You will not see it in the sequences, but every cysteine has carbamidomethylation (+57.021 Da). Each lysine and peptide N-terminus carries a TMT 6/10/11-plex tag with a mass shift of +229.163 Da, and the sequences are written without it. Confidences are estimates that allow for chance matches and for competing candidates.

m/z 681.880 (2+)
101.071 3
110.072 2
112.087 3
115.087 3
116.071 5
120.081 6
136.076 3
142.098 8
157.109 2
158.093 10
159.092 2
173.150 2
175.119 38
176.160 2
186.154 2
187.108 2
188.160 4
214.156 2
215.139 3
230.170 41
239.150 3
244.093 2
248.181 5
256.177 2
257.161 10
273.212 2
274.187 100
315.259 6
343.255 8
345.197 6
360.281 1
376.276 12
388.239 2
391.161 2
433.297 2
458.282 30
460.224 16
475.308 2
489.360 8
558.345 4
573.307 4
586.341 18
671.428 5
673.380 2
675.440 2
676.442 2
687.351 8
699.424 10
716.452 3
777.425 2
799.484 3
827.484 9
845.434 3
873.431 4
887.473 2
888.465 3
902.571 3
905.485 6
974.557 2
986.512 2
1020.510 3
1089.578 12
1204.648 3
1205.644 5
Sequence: LDQLQFDVR - 0.90
PTMs: only the fixed ones
Calculated mass: 1361.7506 Da
Explained intensity: 71%
Bonds covered: 8 of 8
Source protein: Misshapen-like kinase 1 (Mink1, Q9JM52)
Location: 958-966
Observed mass: 1361.745 Da
Order not shown by the fragments: none
Interpreted peaks:
- immonium Q, 101.071
- immonium R-NH3, 112.087
- immonium F, 120.081
- y1-H2O, 157.109
- y1-NH3, 158.093
- y1, 175.119
- cleaved tag, 230.170
- int(DQ), 244.093
- y2-H2O, 256.177
- y2-NH3, 257.161
- y2, 274.187
- a1, 315.259
- b1, 343.255
- int(QFD), 391.161
- b2, 458.282
- a3, 558.345
- b3, 586.341
- a4, 671.428
- b4, 699.424
- y6, 777.425
- a5, 799.484
- b5, 827.484
- y7-H2O, 887.473
- y7-NH3, 888.465
- y7, 905.485
- b6, 974.557
- y8, 1020.510
- b7, 1089.578
Probable second peptide in the scan: DDLNWLK, charge 2, m/z 681.40; its peaks: y1 376.276, b2 460.224, y2 489.360, b3 573.307, y3 675.440, b4 687.351, b5 873.431, y5 902.571, b6 986.512

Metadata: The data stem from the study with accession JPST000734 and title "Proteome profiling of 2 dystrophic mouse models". This one is from Mus musculus. Experimental condition: strain: C57BL/6 background; material: tibialis anterior muscle; health: mixed: healthy and Duchenne muscular dystrophy models; time: 80 weeks of age; multiplexed genotypes: wild type, mdx, mdx52 (3 mice each); fraction: IEF fraction 22. The protease used was trypsin. Recorded with HCD fragmentation (instrument: Q Exactive).